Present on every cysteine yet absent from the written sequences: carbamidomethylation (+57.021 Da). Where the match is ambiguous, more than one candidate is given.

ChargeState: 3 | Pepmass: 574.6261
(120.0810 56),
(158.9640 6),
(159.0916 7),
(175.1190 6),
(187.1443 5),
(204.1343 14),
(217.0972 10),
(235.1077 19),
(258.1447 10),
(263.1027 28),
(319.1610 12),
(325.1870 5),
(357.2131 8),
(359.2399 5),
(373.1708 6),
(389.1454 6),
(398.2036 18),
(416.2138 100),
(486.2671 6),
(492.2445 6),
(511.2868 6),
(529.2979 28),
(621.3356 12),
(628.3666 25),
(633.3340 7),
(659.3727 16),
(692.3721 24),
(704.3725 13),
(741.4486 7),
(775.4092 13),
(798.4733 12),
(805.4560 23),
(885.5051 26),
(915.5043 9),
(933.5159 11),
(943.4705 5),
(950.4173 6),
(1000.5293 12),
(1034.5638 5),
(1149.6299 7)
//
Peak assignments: y7 (659.3727), y2-H2O (258.1447), y3-H2O (357.2131), b4 (373.1708), b11 (950.4173)
Match: TGDVAEGVGAAIGGIGVEK with a sodium ion in place of a proton (+21.982 Da) (unlocalised) (prob. 40%)

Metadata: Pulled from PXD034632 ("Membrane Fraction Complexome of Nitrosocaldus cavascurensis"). Species sampled: Candidatus Nitrosocaldus cavascurensis. The study investigates the subunit composition of the archaeal ammonia monooxygenase (AMO) complex using blue-native PAGE complexome profiling of membrane protein complexes. This dataset covers the thermophilic ammonia-oxidizing archaeon Nitrosocaldus cavascurensis, grown as a bioreactor batch culture; selected gel bands from one membrane preparation were analysed by mass spectrometry. The sample: material: cell membrane fraction; medium: freshwater medium with 1 mM ammonium chloride and 1 mM pyruvate; setting: bioreactor batch culture at 68 °C, pH 7.0; extract: n-dodecyl-beta-D-maltoside solubilized membrane proteins, blue-native PAGE gel bands. Digestion: trypsin. Measurements were performed with Q Exactive HF as the instrument. Fragment m/z values are singly charged equivalents where a charge could be assigned, and as recorded otherwise.